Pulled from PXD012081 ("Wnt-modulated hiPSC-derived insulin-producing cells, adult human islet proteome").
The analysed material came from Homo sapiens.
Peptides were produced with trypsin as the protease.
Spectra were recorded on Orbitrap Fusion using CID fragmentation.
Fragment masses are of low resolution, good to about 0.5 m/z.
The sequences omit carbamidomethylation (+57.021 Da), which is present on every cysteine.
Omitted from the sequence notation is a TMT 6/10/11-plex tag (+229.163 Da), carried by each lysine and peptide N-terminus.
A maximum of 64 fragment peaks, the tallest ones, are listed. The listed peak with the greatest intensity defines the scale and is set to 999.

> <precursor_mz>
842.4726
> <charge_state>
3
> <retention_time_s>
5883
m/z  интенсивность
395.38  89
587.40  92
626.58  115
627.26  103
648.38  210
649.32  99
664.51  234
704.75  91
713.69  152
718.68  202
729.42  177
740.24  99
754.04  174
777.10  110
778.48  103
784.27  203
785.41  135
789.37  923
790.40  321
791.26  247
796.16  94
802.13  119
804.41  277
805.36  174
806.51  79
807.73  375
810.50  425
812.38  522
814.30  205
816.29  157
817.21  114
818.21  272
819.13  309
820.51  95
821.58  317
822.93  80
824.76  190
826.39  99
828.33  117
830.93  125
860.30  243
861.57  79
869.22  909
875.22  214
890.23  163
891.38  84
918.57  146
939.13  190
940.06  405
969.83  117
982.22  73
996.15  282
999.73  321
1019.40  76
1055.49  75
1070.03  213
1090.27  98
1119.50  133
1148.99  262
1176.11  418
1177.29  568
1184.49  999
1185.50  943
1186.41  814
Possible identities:
1) KSDECKAEIELFVNR, probability 0.99
Modified residues: only the fixed ones
Molecular formula: C102[13C]12H188N25[15N]3O33S
Monoisotopic mass: 2524.3928 Da
Precursor mass error: +1.3 ppm
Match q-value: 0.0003
Protein: Transmembrane 9 superfamily member 2 (TM9SF2, Q99805)
Order taken from the database: S2-D3, C5-K6, E8-I9
Ions assigned:
b3 789.37
y12²⁺ 869.22
b14²⁺ 1176.11
b3 M+1 790.40
b11²⁺ 996.15
y11²⁺ 804.41
b9²⁺ 875.22
b12²⁺ 1070.03
y5 648.38
b6²⁺ 718.68
b7²⁺ 754.04
b12³⁺ 713.69
b4 918.57
b13²⁺ 1119.50
y5 M+1 649.32
b1 587.40
b3²⁺ 395.38
y8 1019.40